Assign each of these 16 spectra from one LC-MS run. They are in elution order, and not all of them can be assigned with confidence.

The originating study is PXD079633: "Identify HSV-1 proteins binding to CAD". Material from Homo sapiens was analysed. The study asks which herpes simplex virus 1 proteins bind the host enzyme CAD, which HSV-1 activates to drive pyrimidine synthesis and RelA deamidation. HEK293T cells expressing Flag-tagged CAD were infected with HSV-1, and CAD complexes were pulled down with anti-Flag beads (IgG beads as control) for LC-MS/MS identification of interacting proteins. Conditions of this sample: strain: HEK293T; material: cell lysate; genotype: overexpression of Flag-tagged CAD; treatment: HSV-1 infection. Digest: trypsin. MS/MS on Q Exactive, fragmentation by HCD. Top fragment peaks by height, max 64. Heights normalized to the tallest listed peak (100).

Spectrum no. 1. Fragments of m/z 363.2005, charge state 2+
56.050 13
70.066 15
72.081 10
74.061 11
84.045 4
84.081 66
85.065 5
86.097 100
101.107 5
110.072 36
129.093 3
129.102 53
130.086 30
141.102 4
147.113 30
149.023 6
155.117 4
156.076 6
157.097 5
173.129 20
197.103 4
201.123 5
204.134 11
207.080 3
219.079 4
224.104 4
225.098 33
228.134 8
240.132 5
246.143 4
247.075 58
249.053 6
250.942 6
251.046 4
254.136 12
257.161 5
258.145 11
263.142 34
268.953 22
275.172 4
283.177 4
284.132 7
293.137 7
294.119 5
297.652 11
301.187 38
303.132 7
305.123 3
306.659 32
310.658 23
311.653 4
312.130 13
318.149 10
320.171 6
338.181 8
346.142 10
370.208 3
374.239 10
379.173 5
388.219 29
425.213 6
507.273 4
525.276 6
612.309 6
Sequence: LSHSPGK (almost certain, 99%)
Bond coverage: 6 of 6
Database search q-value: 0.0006
Fragment matches: 70.066 P immonium | 84.081 K-NH3 immonium | 86.097 L/I immonium | 101.107 K immonium | 110.072 H immonium | 129.102 y1-H2O | 130.086 y1-NH3 | 147.113 y1 | 173.129 a2 | 197.103 internal SH-CO | 201.123 b2 | 204.134 y2 | 225.098 internal SH | 254.136 y5-H2O^2 | 263.142 y5^2 | 283.177 y3-H2O | 294.119 internal SHS-H2O | 297.652 y6-H2O^2 | 301.187 y3 | 306.659 y6^2 | 312.130 internal SHS | 320.171 b3-H2O | 338.181 b3 | 370.208 y4-H2O | 379.173 internal HSPG | 388.219 y4 | 425.213 b4 | 525.276 y5 | 612.309 y6

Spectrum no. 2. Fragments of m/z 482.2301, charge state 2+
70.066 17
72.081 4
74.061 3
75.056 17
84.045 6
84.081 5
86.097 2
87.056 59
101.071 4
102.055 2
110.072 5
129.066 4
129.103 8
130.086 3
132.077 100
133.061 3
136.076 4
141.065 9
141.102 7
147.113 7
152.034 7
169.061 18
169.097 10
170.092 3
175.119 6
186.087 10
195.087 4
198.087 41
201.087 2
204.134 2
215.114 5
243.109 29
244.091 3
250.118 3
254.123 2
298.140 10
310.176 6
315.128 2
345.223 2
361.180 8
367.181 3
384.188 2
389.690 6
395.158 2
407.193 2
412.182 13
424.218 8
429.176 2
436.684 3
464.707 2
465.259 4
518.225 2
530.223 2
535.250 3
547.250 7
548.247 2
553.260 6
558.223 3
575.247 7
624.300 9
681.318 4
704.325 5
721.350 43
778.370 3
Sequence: GQPQENYK (almost certain, 99%)
Bond coverage: 6 of 7
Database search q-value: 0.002
Fragment matches: 70.066 P immonium | 84.045 E-H2O immonium | 84.081 K-NH3 immonium | 87.056 N immonium | 101.071 Q immonium | 102.055 E immonium | 129.103 y1-H2O | 130.086 y1-NH3 | 136.076 Y immonium | 147.113 y1 | 169.061 b2-NH3 | 186.087 b2 | 310.176 y2 | 389.690 y6^2 | 407.193 y3-NH3 | 424.218 y3 | 535.250 y4-H2O | 553.260 y4 | 681.318 y5 | 778.370 y6

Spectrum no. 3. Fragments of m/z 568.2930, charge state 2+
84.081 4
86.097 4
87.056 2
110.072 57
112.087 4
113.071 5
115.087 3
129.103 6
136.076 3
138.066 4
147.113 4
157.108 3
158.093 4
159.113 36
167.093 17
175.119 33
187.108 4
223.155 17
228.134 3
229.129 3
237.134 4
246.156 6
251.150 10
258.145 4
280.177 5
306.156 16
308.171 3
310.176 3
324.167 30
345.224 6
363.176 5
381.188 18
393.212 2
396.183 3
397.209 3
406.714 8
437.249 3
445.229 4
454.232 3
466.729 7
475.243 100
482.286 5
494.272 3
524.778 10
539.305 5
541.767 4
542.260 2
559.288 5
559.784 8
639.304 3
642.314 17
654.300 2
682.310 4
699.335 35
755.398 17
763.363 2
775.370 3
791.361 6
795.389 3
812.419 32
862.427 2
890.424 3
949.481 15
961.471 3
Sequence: SVHIC[Carbamidomethyl]H[Carbamidomethyl]VAR (more likely than not, 75%)
Fragment matches: 86.097 L/I immonium | 110.072 H immonium | 112.087 R-NH3 immonium | 157.108 y1-H2O | 158.093 y1-NH3 | 159.113 a2 | 175.119 y1 | 187.108 b2 | 223.155 internal HI-CO | 229.129 y2-NH3 | 237.134 internal VH | 246.156 y2 | 251.150 internal HI | 306.156 b3-H2O | 324.167 b3 | 345.224 y3 | 396.183 b6^2 | 406.714 y6^2 | 437.249 b4 | 466.729 y7-NH3^2 | 475.243 y7^2 | 524.778 y8^2 | 539.305 y4 | 559.288 prec-H2O^2 | 559.784 prec-NH3^2 | 682.310 y5-NH3 | 699.335 y5 | 763.363 a6 | 791.361 b6 | 795.389 y6-NH3 | 812.419 y6 | 890.424 b7 | 949.481 y7 | 961.471 b8

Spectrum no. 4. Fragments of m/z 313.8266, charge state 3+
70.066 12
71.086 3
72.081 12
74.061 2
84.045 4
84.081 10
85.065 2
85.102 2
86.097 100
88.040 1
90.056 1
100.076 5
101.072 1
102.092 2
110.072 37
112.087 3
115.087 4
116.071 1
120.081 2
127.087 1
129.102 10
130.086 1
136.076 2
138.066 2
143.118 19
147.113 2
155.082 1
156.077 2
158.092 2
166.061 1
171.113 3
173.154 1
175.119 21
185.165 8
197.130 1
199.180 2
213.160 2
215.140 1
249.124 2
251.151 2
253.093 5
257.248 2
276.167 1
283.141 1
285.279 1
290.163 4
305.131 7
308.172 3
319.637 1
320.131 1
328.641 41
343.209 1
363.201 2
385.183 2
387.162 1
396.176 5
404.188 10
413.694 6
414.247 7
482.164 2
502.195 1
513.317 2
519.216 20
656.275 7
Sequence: LGLHDNDR (almost certain, 99%)
Bond coverage: 6 of 7
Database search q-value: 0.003
Fragment matches: 86.097 L/I immonium | 88.040 D immonium | 110.072 H immonium | 112.087 R-NH3 immonium | 143.118 a2 | 158.092 y1-NH3 | 171.113 b2 | 175.119 y1 | 251.151 internal LH | 253.093 internal HD | 308.172 internal GLH | 319.637 y5-H2O^2 | 320.131 y5-NH3^2 | 328.641 y5^2 | 385.183 y6^2 | 387.162 y3-NH3 | 404.188 y3 | 413.694 y7^2 | 482.164 internal HDND | 519.216 y4 | 656.275 y5

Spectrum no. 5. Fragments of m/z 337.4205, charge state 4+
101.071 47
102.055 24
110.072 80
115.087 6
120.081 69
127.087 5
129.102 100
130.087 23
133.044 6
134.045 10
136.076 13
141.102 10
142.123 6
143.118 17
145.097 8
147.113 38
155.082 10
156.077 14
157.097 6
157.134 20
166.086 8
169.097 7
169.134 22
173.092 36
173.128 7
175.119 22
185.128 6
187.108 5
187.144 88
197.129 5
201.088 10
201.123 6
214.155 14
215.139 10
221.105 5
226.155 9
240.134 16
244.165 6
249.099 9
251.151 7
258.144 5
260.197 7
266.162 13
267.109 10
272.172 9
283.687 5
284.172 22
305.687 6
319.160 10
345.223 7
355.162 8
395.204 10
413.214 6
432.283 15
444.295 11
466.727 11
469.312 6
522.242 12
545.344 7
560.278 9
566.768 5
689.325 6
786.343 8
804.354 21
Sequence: TLAEKDEFEHK (almost certain, 99%)
Bond coverage: 8 of 10
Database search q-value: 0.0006
Fragment matches: 102.055 E immonium | 110.072 H immonium | 120.081 F immonium | 129.102 y1-H2O | 130.087 y1-NH3 | 147.113 y1 | 157.134 internal LA-CO | 173.092 internal AE-CO | 185.128 internal LA | 187.144 a2 | 197.129 b2-H2O | 201.088 internal AE | 215.139 b2 | 240.134 internal EK-H2O | 249.099 internal EH-H2O | 258.144 internal EK | 266.162 y2-H2O | 267.109 internal EH | 284.172 y2 | 395.204 y3-H2O | 413.214 y3 | 466.727 y7^2 | 522.242 y8-H2O^2 | 560.278 y4 | 566.768 y9^2 | 689.325 y5 | 786.343 y6-H2O | 804.354 y6

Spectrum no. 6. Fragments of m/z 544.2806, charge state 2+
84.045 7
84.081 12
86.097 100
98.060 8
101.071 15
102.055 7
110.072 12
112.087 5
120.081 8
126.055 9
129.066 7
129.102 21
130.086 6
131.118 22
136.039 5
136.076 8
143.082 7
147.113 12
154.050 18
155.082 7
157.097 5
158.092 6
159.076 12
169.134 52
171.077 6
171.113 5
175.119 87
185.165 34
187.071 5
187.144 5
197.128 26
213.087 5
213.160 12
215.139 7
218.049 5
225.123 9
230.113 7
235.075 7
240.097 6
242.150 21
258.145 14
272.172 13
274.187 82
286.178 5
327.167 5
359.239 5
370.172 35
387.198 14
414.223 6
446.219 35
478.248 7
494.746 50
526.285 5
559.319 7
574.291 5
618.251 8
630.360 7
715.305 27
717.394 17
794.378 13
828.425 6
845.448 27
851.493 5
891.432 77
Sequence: VPPGYGQDVR (almost certain, 99%)
Bond coverage: 6 of 9
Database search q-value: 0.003
Fragment matches: 84.045 Q-NH3 immonium | 101.071 Q immonium | 112.087 R-NH3 immonium | 136.076 Y immonium | 155.082 internal PG | 158.092 y1-NH3 | 169.134 a2 | 175.119 y1 | 197.128 b2 | 274.187 y2 | 446.219 y8^2 | 494.746 y9^2 | 574.291 y5 | 618.251 internal PGYGQD | 794.378 y7 | 891.432 y8

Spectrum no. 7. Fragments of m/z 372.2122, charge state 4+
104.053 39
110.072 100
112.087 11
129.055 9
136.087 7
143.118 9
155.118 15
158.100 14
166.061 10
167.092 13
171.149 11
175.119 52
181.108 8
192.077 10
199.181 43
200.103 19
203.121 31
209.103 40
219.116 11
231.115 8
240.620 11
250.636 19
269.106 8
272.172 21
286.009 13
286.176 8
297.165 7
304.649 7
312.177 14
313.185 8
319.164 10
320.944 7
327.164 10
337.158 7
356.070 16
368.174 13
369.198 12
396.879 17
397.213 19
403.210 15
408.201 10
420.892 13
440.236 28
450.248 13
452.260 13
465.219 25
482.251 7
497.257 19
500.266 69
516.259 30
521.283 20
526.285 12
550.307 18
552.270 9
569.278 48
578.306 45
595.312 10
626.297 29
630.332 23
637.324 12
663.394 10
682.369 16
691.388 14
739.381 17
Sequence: IIAH[Carbamidomethyl]AQLLEQHR (less likely, 25%) / [Carbamidomethyl]-IIAHAQLLEQHR (less likely, 20%) / IIAHAQLLEQH[Carbamidomethyl]R (less likely, 10%)
The peaks do not settle the modification site.
Fragment matches, assuming the first: 110.072 H immonium | 112.087 R-NH3 immonium | 175.119 y1 | 199.181 a2 | 312.177 y2 | 313.185 internal AQL | 396.879 y9^3 | 397.213 y9^3 13C | 440.236 y3 | 450.248 internal IAH[Carbamidomethyl]A | 465.219 internal AH[Carbamidomethyl]AQ | 569.278 y4 | 630.332 y10^2 | 663.394 a6 | 682.369 y5 | 691.388 b6

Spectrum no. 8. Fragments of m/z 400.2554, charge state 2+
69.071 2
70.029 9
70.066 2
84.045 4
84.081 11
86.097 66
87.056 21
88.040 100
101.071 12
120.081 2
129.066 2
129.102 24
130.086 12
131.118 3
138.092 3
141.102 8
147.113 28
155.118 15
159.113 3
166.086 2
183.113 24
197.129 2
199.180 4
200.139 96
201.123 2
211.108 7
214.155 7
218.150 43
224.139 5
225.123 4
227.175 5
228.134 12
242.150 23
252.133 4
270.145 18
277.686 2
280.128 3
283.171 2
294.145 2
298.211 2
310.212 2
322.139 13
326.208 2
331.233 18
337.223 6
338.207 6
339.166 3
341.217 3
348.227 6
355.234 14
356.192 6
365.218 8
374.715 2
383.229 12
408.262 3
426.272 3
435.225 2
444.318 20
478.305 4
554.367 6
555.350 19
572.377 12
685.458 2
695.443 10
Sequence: NLQLIAK (almost certain, 99%)
Bond coverage: 6 of 6
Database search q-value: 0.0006
Fragment matches: 84.045 Q-NH3 immonium | 84.081 K-NH3 immonium | 86.097 L/I immonium | 87.056 a1 | 101.071 Q immonium | 129.102 y1-H2O | 130.086 y1-NH3 | 147.113 y1 | 199.180 internal LI-CO | 200.139 a2 | 201.123 y2-NH3 | 211.108 b2-NH3 | 214.155 internal LQ-CO | 218.150 y2 | 227.175 internal LI | 228.134 b2 | 242.150 internal LQ | 298.211 internal LIA | 331.233 y3 | 339.166 b3-NH3 | 355.234 internal LQL | 356.192 b3 | 426.272 internal QLIA | 444.318 y4 | 555.350 y5-NH3 | 572.377 y5 | 685.458 y6

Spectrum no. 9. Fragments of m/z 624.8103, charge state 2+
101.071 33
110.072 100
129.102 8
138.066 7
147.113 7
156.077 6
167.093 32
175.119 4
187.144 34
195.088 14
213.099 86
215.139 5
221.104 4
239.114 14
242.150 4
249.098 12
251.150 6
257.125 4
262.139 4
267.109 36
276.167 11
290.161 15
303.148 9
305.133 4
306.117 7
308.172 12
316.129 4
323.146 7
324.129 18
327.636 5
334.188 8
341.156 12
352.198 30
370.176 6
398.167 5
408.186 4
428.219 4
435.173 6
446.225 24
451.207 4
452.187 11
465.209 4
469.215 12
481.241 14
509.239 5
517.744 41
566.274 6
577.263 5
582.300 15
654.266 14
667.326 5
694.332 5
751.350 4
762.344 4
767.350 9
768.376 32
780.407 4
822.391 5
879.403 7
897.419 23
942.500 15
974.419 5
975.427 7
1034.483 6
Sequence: TLHEWLQQHG (almost certain, 99%)
Bond coverage: 7 of 9
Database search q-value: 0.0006
Fragment matches: 101.071 Q immonium | 110.072 H immonium | 187.144 a2 | 195.088 y2-H2O | 213.099 y2 | 215.139 b2 | 239.114 internal HE-CO | 242.150 internal LQ | 249.098 internal HE-H2O | 251.150 internal LH | 257.125 internal QQ | 267.109 internal HE | 316.129 internal EW | 323.146 y3-H2O | 324.129 y3-NH3 | 334.188 b3-H2O | 341.156 y3 | 352.198 b3 | 446.225 b7-NH3^2 | 451.207 y4-H2O | 452.187 y4-NH3 | 469.215 y4 | 481.241 b4 | 517.744 y8^2 | 566.274 internal LHEW | 582.300 y5 | 667.326 b5 | 751.350 y6-NH3 | 768.376 y6 | 780.407 b6 | 879.403 y7-H2O | 897.419 y7 | 1034.483 y8

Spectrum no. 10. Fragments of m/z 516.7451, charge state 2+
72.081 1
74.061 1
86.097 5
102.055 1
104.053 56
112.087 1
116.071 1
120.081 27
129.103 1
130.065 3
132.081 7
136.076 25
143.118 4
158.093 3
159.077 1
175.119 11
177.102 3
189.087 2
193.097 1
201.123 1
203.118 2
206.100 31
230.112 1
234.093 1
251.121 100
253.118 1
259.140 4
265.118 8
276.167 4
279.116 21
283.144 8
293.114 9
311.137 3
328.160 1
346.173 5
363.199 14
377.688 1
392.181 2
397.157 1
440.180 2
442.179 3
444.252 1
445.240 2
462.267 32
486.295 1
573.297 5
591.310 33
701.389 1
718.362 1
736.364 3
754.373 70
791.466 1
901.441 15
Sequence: MFYEVSTR (almost certain, 99%)
Bond coverage: 7 of 7
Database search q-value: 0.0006
Fragment matches: 72.081 V immonium | 74.061 T immonium | 102.055 E immonium | 104.053 M immonium | 112.087 R-NH3 immonium | 120.081 F immonium | 136.076 Y immonium | 158.093 y1-NH3 | 175.119 y1 | 189.087 internal ST | 251.121 a2 | 259.140 y2-NH3 | 265.118 internal YE-CO | 276.167 y2 | 279.116 b2 | 283.144 internal FY-CO | 293.114 internal YE | 311.137 internal FY | 346.173 y3-NH3 | 363.199 y3 | 377.688 y6^2 | 392.181 internal YEV | 440.180 internal FYE | 442.179 b3 | 444.252 y4-H2O | 445.240 y4-NH3 | 462.267 y4 | 573.297 y5-H2O | 591.310 y5 | 736.364 y6-H2O | 754.373 y6 | 901.441 y7

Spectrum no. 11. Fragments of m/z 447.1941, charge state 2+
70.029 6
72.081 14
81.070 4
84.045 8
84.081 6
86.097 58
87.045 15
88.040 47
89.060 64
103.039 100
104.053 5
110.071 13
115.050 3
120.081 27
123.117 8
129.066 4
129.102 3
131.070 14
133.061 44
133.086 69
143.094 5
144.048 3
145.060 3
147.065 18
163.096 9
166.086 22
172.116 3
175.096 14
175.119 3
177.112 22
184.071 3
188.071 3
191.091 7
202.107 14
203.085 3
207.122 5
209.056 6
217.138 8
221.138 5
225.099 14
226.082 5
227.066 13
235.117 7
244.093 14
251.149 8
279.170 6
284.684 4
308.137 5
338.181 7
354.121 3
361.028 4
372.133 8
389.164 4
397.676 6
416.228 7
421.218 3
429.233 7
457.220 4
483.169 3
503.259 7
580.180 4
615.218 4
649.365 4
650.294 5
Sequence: DQM[Oxidation]SHLF (highly likely, 85%)
Bond coverage: 5 of 6
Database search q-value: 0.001
Fragment matches: 84.045 Q-NH3 immonium | 86.097 L/I immonium | 88.040 a1 | 104.053 M immonium | 110.071 H immonium | 120.081 F immonium | 166.086 y1 | 226.082 b2-H2O | 227.066 b2-NH3 | 244.093 b2 | 279.170 y2 | 338.181 internal SHL | 354.121 internal M[Oxidation]SH-H2O | 372.133 internal M[Oxidation]SH | 416.228 y3 | 503.259 y4 | 615.218 b5 | 650.294 y5

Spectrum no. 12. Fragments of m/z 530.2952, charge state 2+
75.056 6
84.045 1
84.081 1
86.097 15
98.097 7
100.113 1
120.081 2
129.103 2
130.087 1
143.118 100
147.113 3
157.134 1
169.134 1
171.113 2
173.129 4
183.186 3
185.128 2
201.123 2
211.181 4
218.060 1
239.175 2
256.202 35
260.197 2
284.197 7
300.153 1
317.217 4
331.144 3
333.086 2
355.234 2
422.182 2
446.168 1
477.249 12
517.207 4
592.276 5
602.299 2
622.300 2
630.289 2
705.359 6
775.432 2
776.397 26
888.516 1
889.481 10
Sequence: [Carbamidomethyl]-ILALDC[Carbamidomethyl]GLK (highly likely, 85%)
Bond coverage: 8 of 8
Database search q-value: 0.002
Fragment matches: 84.081 K-NH3 immonium | 86.097 L/I immonium | 129.103 y1-H2O | 130.087 y1-NH3 | 143.118 a1 | 147.113 y1 | 157.134 internal LA-CO | 171.113 b1 | 185.128 internal LA | 218.060 internal C[Carbamidomethyl]G | 256.202 a2 | 260.197 y2 | 284.197 b2 | 300.153 internal ALD | 317.217 y3 | 331.144 internal C[Carbamidomethyl]GL | 333.086 internal DC[Carbamidomethyl]G | 355.234 b3 | 446.168 internal LDC[Carbamidomethyl]G | 477.249 y4 | 592.276 y5 | 705.359 y6 | 776.397 y7 | 889.481 y8

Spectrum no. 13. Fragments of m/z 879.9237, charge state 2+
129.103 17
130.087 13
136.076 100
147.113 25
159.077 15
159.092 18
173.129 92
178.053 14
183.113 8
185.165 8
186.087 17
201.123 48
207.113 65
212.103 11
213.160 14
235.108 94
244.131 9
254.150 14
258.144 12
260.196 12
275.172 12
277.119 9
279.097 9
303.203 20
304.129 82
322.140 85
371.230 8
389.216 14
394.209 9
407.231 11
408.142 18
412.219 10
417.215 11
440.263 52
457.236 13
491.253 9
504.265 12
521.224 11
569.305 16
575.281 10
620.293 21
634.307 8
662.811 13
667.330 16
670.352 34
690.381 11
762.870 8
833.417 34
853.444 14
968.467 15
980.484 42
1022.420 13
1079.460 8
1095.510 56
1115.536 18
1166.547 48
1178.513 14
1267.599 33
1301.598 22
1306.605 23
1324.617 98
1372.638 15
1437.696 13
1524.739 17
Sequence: YASLGTADFYTEHGVK (almost certain, 99%)
Bond coverage: 13 of 15
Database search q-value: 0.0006
Fragment matches: 129.103 y1-H2O | 130.087 y1-NH3 | 136.076 Y immonium | 147.113 y1 | 159.077 internal AS | 173.129 internal SL-CO | 183.113 internal SL-H2O | 201.123 internal SL | 207.113 a2 | 235.108 b2 | 258.144 internal SLG | 303.203 y3 | 304.129 b3-H2O | 322.140 b3 | 417.215 b4-H2O | 440.263 y4 | 569.305 y5 | 575.281 b6-H2O | 634.307 y11^2 | 662.811 y12^2 | 670.352 y6 | 762.870 y14^2 | 833.417 y7 | 980.484 y8 | 1095.510 y9 | 1166.547 y10 | 1267.599 y11 | 1306.605 y12-H2O | 1324.617 y12 | 1437.696 y13 | 1524.739 y14

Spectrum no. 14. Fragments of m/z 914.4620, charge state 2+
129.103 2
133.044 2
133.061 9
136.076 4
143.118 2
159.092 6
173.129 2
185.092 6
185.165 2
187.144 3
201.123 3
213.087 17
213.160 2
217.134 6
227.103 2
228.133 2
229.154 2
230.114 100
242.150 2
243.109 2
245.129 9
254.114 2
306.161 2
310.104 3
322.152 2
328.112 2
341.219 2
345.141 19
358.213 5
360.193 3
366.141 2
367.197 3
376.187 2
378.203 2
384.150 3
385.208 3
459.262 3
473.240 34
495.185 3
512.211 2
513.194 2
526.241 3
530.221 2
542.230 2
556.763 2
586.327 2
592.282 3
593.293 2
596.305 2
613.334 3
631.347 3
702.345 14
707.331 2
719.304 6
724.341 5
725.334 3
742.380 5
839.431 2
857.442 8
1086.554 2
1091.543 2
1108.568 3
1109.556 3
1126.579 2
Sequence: LVQNGTEPSSLPFLDPN (almost certain, 99%)
Bond coverage: 9 of 16
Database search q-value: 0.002
Fragment matches: 133.061 y1 | 173.129 internal SL-CO | 185.092 internal PS | 185.165 a2 | 201.123 internal SL | 213.087 y2-NH3 | 213.160 b2 | 217.134 internal PF-CO | 227.103 internal EP | 228.133 internal VQ | 230.114 y2 | 243.109 internal QN | 245.129 internal PF | 328.112 y3-NH3 | 341.219 b3 | 345.141 y3 | 358.213 internal LPF | 376.187 internal FLD | 385.208 internal PSSL | 473.240 internal PFLD | 596.305 b6-NH3 | 613.334 b6 | 702.345 y6 | 742.380 b7 | 839.431 b8 | 1086.554 y10 | 1108.568 b11-H2O | 1109.556 b11-NH3 | 1126.579 b11

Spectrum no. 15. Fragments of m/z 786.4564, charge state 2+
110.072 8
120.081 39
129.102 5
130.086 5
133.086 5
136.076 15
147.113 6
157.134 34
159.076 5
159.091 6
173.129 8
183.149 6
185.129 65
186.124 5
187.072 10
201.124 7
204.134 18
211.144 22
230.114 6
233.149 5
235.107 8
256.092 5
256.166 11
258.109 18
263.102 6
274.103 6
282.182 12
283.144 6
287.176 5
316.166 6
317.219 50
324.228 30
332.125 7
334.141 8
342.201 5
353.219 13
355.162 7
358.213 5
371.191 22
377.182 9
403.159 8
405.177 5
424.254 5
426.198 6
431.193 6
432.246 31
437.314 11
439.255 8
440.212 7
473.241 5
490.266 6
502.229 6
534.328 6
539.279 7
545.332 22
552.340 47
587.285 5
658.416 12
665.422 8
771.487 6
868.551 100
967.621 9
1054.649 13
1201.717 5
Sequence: LAADFSVPLIIDIK[Carbamidomethyl] (more likely than not, 65%)
Fragment matches: 120.081 F immonium | 157.134 a2 | 159.076 internal AD-CO | 183.149 internal PL-CO | 185.129 b2 | 186.124 y1-H2O | 187.072 internal AD | 204.134 y1 | 211.144 internal PL | 235.107 internal FS | 256.166 b3 | 258.109 internal AAD | 263.102 internal DF | 317.219 y2 | 324.228 internal PLI | 334.141 internal ADF | 342.201 internal IID | 371.191 b4 | 405.177 internal AADF | 432.246 y3 | 437.314 internal PLII | 545.332 y4 | 552.340 internal PLIID | 587.285 b6-H2O | 658.416 y5 | 665.422 internal PLIIDI | 868.551 y7 | 967.621 y8 | 1054.649 y9 | 1201.717 y10

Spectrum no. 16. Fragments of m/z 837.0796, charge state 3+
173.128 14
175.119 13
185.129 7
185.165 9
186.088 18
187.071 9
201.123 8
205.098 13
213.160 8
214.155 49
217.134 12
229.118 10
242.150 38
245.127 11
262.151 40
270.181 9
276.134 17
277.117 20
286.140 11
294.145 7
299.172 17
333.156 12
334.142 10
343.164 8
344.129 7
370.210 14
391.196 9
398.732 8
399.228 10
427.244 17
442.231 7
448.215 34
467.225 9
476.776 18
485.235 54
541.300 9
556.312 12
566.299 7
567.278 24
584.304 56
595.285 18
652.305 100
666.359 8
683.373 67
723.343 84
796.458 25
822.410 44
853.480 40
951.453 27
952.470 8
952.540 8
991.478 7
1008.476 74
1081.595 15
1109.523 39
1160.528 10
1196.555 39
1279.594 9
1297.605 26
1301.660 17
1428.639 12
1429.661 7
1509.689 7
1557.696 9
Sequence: [Carbamidomethyl]-LAGADVVLGVEMTSTGEVAGFGESR (about even, 60%)
Fragment matches: 175.119 y1 | 185.165 internal VL-CO | 187.071 internal AD | 201.123 internal VE-CO | 205.098 internal GF | 213.160 internal VL | 214.155 a2 | 229.118 internal VE | 242.150 b2 | 245.127 y2-NH3 | 262.151 y2 | 270.181 internal VLG | 276.134 internal AGF | 286.140 internal ADV | 299.172 b3 | 333.156 internal AGFG | 334.142 internal FGE | 343.164 internal GADV | 370.210 b4 | 391.196 y3 | 448.215 y4 | 467.225 b5-H2O | 485.235 b5 | 556.312 a6 | 566.299 b6-H2O | 584.304 b6 | 595.285 y5 | 652.305 y6 | 683.373 b7 | 723.343 y7 | 796.458 b8 | 822.410 y8 | 853.480 b9 | 951.453 y9 | 952.540 b10 | 1008.476 y10 | 1081.595 b11 | 1109.523 y11 | 1196.555 y12 | 1279.594 y13-H2O | 1297.605 y13 | 1428.639 y14 | 1557.696 y15